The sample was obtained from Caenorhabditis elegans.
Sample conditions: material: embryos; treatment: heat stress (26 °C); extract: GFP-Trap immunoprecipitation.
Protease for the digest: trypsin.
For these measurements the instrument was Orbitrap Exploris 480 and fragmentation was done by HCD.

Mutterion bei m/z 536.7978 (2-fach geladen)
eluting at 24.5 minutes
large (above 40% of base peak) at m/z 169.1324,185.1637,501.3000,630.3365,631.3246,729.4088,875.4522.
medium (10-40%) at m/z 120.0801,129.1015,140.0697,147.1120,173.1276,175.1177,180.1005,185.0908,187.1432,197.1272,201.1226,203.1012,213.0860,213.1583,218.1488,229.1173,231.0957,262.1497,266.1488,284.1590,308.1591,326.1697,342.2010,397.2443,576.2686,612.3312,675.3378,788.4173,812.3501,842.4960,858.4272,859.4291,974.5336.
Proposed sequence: ETIVEPSVAK, 0.99
Monoisotopic mass: 1071.5812 Da
Mass error: -0.1 ppm
Share of listed intensity explained: 56%
Protein's organism: Caenorhabditis elegans
Fragment annotation: y1 (147.11) | y2 (218.15) | y5 (501.30) | y6 (630.34) | y7 (729.41) | y8 (842.50) | b2 (231.10) | y1-H2O (129.10) | y2-NH3 (201.12) | y6-H2O (612.33) | b2-H2O (213.09) | b3-H2O (326.17) | a2 (203.10) | internal PS (185.09) | internal IV-CO (185.16) | internal IV (213.16) | internal VE (229.12) | internal PSV-H2O (266.15) | internal PSV (284.16) | internal IVE (342.20)